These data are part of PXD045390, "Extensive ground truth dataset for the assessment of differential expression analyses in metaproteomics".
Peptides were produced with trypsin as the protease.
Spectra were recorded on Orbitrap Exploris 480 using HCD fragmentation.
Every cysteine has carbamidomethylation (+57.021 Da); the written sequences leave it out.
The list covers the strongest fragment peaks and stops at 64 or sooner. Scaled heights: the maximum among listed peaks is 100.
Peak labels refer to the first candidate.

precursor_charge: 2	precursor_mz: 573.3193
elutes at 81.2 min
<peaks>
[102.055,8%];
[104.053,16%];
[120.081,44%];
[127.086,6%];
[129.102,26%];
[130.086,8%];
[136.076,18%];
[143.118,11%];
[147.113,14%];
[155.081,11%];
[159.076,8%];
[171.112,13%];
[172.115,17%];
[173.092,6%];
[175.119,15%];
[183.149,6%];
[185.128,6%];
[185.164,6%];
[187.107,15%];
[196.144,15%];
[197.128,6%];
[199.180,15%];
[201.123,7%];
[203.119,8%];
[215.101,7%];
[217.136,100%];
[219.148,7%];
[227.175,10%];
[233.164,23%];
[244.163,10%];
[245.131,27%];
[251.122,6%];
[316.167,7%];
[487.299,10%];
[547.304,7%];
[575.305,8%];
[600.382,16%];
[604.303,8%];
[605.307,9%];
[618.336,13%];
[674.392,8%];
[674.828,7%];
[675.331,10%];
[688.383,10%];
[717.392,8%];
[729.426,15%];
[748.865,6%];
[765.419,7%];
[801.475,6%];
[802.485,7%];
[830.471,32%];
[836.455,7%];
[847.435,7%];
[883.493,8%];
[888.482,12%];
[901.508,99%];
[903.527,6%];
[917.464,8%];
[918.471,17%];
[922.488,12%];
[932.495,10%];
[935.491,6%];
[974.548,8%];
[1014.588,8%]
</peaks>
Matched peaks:
mz,ion
175.119,y1
487.299,y4
600.382,y5
729.426,y6
830.471,y7
901.508,y8
1014.588,y9
245.131,b2
316.167,b3
883.493,y8-H2O
217.136,a2
102.055,imm(E)
104.053,imm(M)
Match: MIATELQALR
Confidence: almost certain
PTMs: none
Molecular formula: C49H88N14O15S
Calculated monoisotopic mass: 1144.6274 Da
Explained intensity: 40%
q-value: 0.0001
Residues whose order the peaks leave open: Q7-L9